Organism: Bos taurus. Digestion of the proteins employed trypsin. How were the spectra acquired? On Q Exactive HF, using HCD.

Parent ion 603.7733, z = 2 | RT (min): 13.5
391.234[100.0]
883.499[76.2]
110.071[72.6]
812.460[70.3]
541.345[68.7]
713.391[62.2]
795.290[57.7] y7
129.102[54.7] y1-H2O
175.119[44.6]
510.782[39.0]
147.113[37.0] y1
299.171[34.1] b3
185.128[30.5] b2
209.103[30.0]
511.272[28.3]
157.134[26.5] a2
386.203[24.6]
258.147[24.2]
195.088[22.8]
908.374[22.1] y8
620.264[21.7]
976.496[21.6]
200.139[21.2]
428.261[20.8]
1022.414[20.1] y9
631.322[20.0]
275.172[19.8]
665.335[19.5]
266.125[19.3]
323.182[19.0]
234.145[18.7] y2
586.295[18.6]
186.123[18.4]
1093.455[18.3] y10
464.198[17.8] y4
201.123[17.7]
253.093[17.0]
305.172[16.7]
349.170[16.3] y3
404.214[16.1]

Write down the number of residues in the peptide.
11 residues in total.

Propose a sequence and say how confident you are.
- IANLGNC(+57.02)N(+0.98)DSK 0.95

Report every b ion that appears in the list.
b2 and b3.